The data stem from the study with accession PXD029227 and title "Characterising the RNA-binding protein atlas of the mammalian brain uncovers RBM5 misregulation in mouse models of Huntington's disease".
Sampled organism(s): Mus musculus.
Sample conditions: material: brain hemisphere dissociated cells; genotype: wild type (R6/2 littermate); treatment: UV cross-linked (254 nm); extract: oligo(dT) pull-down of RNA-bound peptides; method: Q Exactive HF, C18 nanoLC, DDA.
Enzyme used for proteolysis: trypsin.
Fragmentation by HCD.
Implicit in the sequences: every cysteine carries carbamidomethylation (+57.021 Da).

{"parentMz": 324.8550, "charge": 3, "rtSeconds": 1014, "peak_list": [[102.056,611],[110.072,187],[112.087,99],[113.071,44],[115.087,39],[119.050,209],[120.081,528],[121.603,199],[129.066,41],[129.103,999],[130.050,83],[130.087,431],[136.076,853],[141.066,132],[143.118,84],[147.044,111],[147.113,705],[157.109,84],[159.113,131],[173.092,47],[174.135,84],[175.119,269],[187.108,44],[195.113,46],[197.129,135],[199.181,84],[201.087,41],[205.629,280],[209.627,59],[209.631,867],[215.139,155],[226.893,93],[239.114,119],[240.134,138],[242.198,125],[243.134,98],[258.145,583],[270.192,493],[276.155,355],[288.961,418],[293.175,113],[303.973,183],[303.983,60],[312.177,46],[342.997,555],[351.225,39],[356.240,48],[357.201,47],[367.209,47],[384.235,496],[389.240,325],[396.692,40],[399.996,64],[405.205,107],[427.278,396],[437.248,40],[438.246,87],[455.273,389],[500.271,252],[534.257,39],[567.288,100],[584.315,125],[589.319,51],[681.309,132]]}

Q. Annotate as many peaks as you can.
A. {"y1": 147.113, "y2": 276.155, "y3": 389.240, "y5": 589.319, "b2": 270.192, "b3": 384.235, "b4": 455.273, "b5": 584.315, "y1-H2O": 129.103, "y1-NH3": 130.087, "y2-H2O": 258.145, "y4-H2O": 500.271, "b3-NH3": 367.209, "b4-NH3": 438.246, "b5-NH3": 567.288, "a2": 242.198, "a3": 356.240, "a4": 427.278, "imm. E": 102.056, "imm. R-NH3": 112.087}

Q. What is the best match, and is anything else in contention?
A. RINAEIEK
Confidence: 99%

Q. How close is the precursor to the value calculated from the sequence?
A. Using the theoretical m/z of 324.8539, one obtains an error of +3.3 ppm.

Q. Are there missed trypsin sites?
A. 1 altogether: after R1.

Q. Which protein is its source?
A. Guanine nucleotide-binding protein subunit alpha-11 (Gna11, P21278), residues 20 to 27.

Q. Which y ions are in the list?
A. y1, y2, y3 and y5.